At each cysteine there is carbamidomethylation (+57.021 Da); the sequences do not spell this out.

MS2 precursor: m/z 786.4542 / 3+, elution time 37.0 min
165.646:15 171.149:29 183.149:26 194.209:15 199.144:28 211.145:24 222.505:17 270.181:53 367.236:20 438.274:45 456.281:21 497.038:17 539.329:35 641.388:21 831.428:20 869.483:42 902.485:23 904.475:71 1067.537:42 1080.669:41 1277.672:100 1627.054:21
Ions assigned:
904.48 y10
1067.54 y11
1277.67 y13
199.14 b2
270.18 b3
456.28 b5
1080.67 b11
438.27 b5-18
171.15 a2
183.15 internal-IP-28
211.15 internal-IP
Peptide call: VVAVSVIGNKIPLYGSGASLSTPK
Estimated confidence: fairly high
Lower-ranked matches: none found
Mods: none
Molecular formula: C107H181N27O32
Theoretical neutral mass: 2356.3366 Da
Mass error: +1.8 ppm
Matched intensity: 66%
Observed mass: 2356.341 Da

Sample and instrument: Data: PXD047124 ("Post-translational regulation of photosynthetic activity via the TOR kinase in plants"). The analysed material came from Nicotiana benthamiana. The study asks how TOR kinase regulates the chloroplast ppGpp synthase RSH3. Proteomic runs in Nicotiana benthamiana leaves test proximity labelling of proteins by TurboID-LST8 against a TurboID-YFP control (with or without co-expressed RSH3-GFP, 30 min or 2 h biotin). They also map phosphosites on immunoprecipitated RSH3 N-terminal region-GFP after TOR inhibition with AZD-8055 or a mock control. Digestion: trypsin. For these measurements the instrument was Q Exactive and fragmentation was done by HCD.